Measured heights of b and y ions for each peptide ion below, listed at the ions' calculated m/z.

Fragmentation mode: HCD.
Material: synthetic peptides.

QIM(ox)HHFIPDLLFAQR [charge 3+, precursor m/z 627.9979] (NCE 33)
175.12 17 y1
242.15 3 b2
303.18 2 y2
332.16 6 b5++
374.21 15 y3
405.69 18 b6++
462.23 3 b7++
480.27 11 y8++
521.28 43 y4
526.24 2 b4
568.27 4 b9++
634.37 28 y5
663.30 13 b5
678.87 2 y11++
747.45 34 y6
810.37 10 b6
862.48 28 y7
923.46 8 b7
959.53 100 y8
1072.61 5 y9
1219.68 3 y10

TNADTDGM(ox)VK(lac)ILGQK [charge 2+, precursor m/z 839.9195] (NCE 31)
147.11 32 y1
216.10 100 b2
275.17 7 y2
287.14 37 b3
332.19 55 y3
402.16 14 b4
429.28 1 y7++
445.28 61 y4
503.21 5 b5
531.30 3 y9++
558.36 35 y5
561.24 1 b10++
618.24 3 b6
639.34 1 y11++
696.86 1 y12++
758.48 28 y6
789.40 1 y14++
822.29 3 b8
857.55 16 y7
921.36 2 b9
1004.58 6 y8
1061.60 24 y9
1121.48 2 b10
1176.63 14 y10
1234.56 1 b11
1277.68 12 y11
1347.65 1 b12
1392.70 10 y12
1463.74 4 y13

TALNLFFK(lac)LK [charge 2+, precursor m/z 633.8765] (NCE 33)
147.11 100 y1
173.09 92 b2
260.20 19 y2
286.18 12 b3
400.22 14 b4
460.31 38 y3
607.38 66 y4
754.45 100 y5
867.53 46 y6
981.58 63 y7
1094.66 28 y8

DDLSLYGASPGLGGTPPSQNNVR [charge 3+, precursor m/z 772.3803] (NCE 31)
175.12 68 y1
231.06 15 b2
274.19 9 y2
388.23 2 y3
407.71 23 y7++
431.18 23 b4
456.24 100 y8++
502.27 7 y4
544.26 13 b5
697.36 15 y14++
717.36 8 y6
835.38 2 b8
911.47 68 y8
1126.56 14 y11
1189.57 3 b12
1246.59 3 b13
1296.67 4 y13
1393.72 2 y14

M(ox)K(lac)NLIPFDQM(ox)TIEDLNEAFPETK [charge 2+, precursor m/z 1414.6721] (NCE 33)
147.11 14 y1
248.16 22 y2
348.16 72 b2
462.20 83 b3
474.26 69 y4
575.29 100 b4
1292.60 29 y11